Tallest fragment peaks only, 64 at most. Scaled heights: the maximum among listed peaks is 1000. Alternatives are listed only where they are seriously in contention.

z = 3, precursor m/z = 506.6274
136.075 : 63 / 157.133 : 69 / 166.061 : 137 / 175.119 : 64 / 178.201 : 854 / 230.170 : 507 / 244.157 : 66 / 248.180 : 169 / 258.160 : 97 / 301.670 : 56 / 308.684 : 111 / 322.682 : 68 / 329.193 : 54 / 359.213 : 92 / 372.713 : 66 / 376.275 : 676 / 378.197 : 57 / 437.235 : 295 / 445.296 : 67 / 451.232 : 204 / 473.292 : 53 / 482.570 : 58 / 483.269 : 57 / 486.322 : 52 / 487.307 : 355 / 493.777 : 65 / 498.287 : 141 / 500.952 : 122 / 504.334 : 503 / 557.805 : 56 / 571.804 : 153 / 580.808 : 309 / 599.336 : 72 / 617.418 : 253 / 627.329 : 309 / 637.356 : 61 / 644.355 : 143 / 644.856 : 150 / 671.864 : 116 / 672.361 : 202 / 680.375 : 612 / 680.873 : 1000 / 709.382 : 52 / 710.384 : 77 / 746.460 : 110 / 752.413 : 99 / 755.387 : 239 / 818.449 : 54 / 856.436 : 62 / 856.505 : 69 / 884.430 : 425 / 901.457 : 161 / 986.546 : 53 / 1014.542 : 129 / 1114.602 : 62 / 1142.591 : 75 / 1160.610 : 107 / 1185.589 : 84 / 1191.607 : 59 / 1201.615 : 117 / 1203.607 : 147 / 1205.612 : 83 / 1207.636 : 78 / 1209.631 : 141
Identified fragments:
  376.275 y1 +K(+229.16)
  504.334 y2 +Q
  617.418 y3 +L
  746.460 y4 +E
  359.213 b1 +(+229.16)-E
  258.160 b2++ +R
  644.355 b3 +E
  322.682 b3++
  901.457 b5 +QE
  451.232 b5++
  1014.542 b6 +L
  1142.591 b7 +Q
  571.804 b7++
  486.322 y2-H2O
  487.307 y2-NH3
  244.157 y2-NH3++
  856.505 y5-H2O
  498.287 b2-NH3
  627.329 b3-NH3
  755.387 b4-NH3
  378.197 b4-NH3++
  884.430 b5-NH3
  986.546 a6
  1114.602 a7
  500.952 precursor-NH3+++
  230.170 cleaved tag
Ranking: {"(+229.16)-EREQELQK(+229.16)": 0.99}
Mods: a TMT 6/10/11-plex tag on the N-terminus and a TMT 6/10/11-plex tag on K8
Elemental formula: C59[13C]8H114N16[15N]2O21
Calculated mass: 1516.8615 Da
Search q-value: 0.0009
Protein: Spectrin alpha chain, erythrocytic 1 (Spta1, P08032)
Residues: 2136-2143
Organism: Mus musculus
Stretches of unproven order: none

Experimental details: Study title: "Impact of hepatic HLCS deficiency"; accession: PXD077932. In terms of species, the sample is from Mus musculus. Experimental condition: run type: fraction series; material: liver; genotype: Hlcs floxed; time: 24 h fasted; tmt mix: eGFP-injected control and iCre-injected Hlcs liver knockout; fraction: 12. For digestion, trypsin was used. Note that the data were acquired on Orbitrap Fusion Lumos with HCD fragmentation.